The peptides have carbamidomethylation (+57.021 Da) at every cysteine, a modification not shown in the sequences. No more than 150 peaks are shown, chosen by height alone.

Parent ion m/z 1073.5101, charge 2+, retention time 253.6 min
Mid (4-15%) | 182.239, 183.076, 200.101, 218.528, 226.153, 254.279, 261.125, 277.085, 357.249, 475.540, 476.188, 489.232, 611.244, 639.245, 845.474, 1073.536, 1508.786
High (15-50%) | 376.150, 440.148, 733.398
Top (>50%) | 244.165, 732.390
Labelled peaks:
m/z 183.076: b2-NH3
m/z 200.101: b2
m/z 226.153: y2-H2O
m/z 244.165: y2
m/z 261.125: internal-PY
m/z 277.085: internal-M(ox)E
m/z 357.249: y3
m/z 376.150: internal-PYD
m/z 440.148: internal-M(ox)EY
m/z 489.232: internal-LPYD
m/z 639.245: b5
m/z 732.390: y6
m/z 733.398: y6 isotope
m/z 845.474: y7
Peptide call: AQM(ox)EYFNTQTALPYDLPK, probability 0.90
Mods: oxidation on M3
Chemical formula: C97H144N22O31S
Calculated monoisotopic mass: 2145.0089 Da
Mass error: -1.5 ppm
Bond coverage: 6 of 17
Neutral mass: 2145.006 Da
Order not fixed by the main ion series: A1-Q2, M3-Y5, F6-A11, P13-D15, P17-K18

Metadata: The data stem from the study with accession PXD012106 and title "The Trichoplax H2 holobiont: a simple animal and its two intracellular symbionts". The sample is from Trichoplax sp. H2. Recorded for this sample: material: whole animals. The digest was prepared with trypsin. Note that the data were acquired on Q Exactive with HCD fragmentation.